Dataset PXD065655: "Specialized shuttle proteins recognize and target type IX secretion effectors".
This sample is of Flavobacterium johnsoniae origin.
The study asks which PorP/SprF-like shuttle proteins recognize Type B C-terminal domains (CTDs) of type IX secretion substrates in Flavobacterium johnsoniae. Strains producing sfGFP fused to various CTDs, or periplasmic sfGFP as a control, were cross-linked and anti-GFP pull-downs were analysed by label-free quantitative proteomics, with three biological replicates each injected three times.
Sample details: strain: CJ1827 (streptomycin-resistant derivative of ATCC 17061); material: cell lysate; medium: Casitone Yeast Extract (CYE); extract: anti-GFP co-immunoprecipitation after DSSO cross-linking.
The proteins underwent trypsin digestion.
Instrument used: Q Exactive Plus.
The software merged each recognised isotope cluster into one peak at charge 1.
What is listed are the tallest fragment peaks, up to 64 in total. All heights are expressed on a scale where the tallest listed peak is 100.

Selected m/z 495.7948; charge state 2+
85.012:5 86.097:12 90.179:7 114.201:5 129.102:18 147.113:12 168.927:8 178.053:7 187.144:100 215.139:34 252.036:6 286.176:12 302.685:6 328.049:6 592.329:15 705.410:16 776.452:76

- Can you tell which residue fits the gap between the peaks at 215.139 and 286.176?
  A difference of 71.037 is observed; it matches alanine (A), residue mass 71.037.

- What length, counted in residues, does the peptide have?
  Residues: 9.

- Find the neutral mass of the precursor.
  989.575 Da. Working: subtract the proton mass 1.00728 from the m/z, then multiply by 2.

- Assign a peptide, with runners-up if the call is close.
  TLALSKTEK
Match confidence: 99%

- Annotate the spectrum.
  imm. L/I (86.097), y1-H2O (129.102), y1 (147.113), a2 (187.144), b2 (215.139), b3 (286.176), y5 (592.329), y6 (705.410), y7 (776.452)

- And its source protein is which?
  Dipeptidyl aminopeptidase/acylaminoacyl peptidase (SAMN05444388_111135, A0A1M5THK4), residues 368 to 376.

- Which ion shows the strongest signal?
  What appears at m/z 187.144 is a2, namely the first 2 residues (TL), charge 1+, minus CO.

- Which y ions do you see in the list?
  y1, y5, y6 and y7.

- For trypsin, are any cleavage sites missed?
  n = 1; after K6.